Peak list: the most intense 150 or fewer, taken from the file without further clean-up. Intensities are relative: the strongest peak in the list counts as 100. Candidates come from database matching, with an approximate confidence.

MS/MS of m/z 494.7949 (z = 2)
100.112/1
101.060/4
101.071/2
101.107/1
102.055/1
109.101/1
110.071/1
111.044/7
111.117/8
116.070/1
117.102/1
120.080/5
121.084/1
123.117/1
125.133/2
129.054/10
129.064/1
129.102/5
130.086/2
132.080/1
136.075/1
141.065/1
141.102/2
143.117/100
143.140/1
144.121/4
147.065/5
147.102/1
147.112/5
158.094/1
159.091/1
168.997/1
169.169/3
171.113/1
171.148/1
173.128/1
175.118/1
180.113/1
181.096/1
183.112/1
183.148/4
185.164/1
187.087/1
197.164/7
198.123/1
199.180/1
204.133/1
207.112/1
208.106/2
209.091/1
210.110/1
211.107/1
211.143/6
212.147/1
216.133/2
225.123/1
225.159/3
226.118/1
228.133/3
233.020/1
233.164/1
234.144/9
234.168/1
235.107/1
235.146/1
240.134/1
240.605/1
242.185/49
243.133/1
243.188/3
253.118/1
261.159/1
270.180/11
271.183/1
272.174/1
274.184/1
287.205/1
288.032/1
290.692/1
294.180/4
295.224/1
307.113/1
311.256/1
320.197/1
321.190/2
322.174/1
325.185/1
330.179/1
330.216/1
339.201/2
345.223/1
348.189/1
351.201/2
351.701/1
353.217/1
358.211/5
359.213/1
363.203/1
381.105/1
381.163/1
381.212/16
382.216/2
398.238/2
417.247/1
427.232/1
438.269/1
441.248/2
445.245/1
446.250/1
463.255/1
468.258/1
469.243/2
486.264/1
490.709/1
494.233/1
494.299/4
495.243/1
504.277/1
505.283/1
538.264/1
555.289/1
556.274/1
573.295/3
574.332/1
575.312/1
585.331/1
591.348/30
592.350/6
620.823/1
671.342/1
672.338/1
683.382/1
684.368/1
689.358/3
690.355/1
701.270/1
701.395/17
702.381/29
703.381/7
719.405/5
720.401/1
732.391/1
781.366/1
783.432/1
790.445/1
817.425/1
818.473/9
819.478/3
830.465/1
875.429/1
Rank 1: [Carbamidomethyl]-IVQPIFSK
Conf.: 90%
Chemical formula: C47H77N11O12
Monoisotopic mass: 987.5753 Da
Error: -0.1 ppm
Bonds covered: 6 of 7
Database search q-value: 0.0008
Protein match: Luminal-binding protein 2 (bip2, Q8T869)
Residues: 629-636
Measured neutral mass: 987.575 Da
Identified fragments: {"101.071": "immonium Q", "101.107": "immonium K", "120.080": "immonium F", "121.084": "immonium F isotope", "129.102": "y1-H2O", "130.086": "y1-NH3", "143.117": "a1", "144.121": "a1 isotope", "147.112": "y1", "171.113": "b1", "183.148": "int. PI-CO", "198.123": "int. QP-CO", "207.112": "int. FS-CO", "211.143": "int. PI", "212.147": "int. PI isotope", "216.133": "y2-H2O", "226.118": "int. QP", "228.133": "int. VQ", "233.164": "int. IF-CO", "234.144": "y2", "234.168": "int. IF-CO isotope", "235.107": "int. FS", "235.146": "y2 isotope", "242.185": "a2", "243.188": "a2 isotope", "261.159": "int. IF", "270.180": "b2", "271.183": "b2 isotope", "325.185": "int. VQP", "330.179": "int. IFS-H2O", "339.201": "int. QPI", "348.189": "int. IFS", "351.201": "y6-H2O 2+", "351.701": "y6-H2O 2+ isotope", "358.211": "int. PIF", "359.213": "int. PIF isotope", "363.203": "y3-H2O", "381.212": "y3", "382.216": "y3 isotope", "398.238": "b3", "438.269": "int. VQPI", "445.245": "int. PIFS", "446.250": "int. PIFS isotope", "591.348": "y5", "592.350": "y5 isotope", "701.395": "y6-H2O", "702.381": "y6-NH3", "703.381": "y6-NH3 isotope", "719.405": "y6", "818.473": "y7", "819.478": "y7 isotope"}

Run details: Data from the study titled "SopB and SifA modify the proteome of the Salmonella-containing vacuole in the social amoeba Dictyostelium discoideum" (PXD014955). Organisms in this study: Dictyostelium discoideum and Salmonella enterica subsp. enterica serovar Typhimurium str. 14028S. Sample conditions: fraction: gel slice 4. The proteins underwent trypsin digestion. Spectra were acquired by HCD fragmentation; the instrument was Q Exactive.